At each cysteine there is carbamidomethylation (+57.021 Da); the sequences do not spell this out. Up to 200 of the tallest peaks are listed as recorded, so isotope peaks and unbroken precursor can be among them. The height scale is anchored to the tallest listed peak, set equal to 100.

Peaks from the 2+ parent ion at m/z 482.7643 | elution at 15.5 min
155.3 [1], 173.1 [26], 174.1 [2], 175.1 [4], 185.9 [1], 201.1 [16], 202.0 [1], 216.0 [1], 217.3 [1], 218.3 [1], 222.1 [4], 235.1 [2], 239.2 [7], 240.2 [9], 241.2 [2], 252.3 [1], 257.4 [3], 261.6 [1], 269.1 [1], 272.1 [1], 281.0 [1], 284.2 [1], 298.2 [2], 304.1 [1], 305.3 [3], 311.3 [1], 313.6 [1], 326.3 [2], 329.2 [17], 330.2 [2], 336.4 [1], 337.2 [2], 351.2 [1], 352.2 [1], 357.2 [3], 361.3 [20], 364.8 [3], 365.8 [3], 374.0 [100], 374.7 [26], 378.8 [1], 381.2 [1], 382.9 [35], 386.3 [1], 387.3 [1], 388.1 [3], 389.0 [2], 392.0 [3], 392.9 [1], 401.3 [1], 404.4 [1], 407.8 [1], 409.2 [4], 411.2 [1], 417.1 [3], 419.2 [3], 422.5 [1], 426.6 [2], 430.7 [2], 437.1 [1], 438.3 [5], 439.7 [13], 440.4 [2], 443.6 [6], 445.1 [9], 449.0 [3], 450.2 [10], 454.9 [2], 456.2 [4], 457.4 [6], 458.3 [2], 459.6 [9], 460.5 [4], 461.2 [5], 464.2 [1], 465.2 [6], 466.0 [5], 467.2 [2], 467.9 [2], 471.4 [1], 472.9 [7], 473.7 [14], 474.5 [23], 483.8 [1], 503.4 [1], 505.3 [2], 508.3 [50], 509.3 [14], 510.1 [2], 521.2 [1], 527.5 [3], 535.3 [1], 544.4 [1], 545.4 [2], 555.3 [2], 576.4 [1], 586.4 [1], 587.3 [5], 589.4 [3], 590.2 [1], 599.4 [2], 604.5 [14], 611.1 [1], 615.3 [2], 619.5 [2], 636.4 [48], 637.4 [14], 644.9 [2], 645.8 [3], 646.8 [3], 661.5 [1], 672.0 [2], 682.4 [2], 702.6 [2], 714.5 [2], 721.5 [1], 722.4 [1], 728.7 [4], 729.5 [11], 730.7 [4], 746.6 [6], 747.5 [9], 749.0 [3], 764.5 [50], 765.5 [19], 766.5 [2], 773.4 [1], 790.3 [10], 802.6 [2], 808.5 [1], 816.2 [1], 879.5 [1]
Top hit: SIQKFGER
Confidence: 50%
Lower-ranked matches: SLQKFGER (50%)
These differ only by I and L, which have the same mass.
Fragment annotation, taking the likeliest candidate:
173.1: a2
175.1: y1
201.1: b2
329.2: b3
361.3: y3
374.0: y6-H2O++
382.9: y6++
457.4: b4
458.3: b4 iso1
473.7: prec-H2O++
508.3: y4
509.3: y4 iso1
587.3: b5-NH3
604.5: b5
636.4: y5
637.4: y5 iso1
747.5: y6-NH3
764.5: y6
765.5: y6 iso1

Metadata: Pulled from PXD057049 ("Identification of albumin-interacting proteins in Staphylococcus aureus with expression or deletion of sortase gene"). The material is from Staphylococcus aureus. Protein cleavage by trypsin. Which instrument and fragmentation? LTQ Orbitrap Elite and CID. Fragment m/z values are accurate only to about 0.5.